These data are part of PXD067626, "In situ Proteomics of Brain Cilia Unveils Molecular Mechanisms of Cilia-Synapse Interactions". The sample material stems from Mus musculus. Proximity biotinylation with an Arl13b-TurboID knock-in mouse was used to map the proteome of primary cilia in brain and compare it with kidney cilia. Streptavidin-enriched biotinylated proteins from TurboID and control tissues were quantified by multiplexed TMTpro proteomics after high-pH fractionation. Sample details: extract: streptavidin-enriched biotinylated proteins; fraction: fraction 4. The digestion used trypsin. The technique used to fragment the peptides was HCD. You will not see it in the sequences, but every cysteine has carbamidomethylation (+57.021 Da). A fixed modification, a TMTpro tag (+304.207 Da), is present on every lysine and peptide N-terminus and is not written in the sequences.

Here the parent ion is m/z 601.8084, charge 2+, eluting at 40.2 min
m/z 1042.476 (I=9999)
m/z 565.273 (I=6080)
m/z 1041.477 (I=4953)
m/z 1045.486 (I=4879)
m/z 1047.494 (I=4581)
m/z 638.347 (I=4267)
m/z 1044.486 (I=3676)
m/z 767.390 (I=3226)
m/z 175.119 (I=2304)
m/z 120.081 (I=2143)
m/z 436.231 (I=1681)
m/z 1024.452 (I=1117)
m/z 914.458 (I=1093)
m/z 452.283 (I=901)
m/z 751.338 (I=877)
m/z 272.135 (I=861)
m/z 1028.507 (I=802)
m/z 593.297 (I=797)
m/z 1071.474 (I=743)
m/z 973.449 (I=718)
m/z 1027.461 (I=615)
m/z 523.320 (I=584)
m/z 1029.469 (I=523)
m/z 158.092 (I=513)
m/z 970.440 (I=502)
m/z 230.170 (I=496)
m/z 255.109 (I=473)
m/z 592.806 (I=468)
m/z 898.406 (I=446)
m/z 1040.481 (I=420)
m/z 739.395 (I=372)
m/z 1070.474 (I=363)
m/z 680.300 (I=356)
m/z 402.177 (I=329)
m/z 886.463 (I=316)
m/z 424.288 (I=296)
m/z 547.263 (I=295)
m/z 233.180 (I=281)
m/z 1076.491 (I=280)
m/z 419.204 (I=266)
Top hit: FADEFNR
Assignment confidence: very high, 99%
PTMs: only the fixed ones; Share of listed intensity explained: 45%; Cleavages seen: 6 of 6; Protein match: Serine hydrolase BPHL (Bphl, Q8R164); Protein positions: 278-284; Taxon: Mus musculus
Interpreted peaks:
mz,ion
120.081,immonium F
158.092,y1-NH3
175.119,y1
272.135,y2-NH3
419.204,y3-NH3
424.288,a1
436.231,y3
452.283,b1
523.320,b2
547.263,y4-H2O
565.273,y4
592.806,p-H2O++
593.297,p-NH3++
638.347,b3
680.300,y5
739.395,a4
751.338,y6
767.390,b4
886.463,a5
914.458,b5
1028.507,b6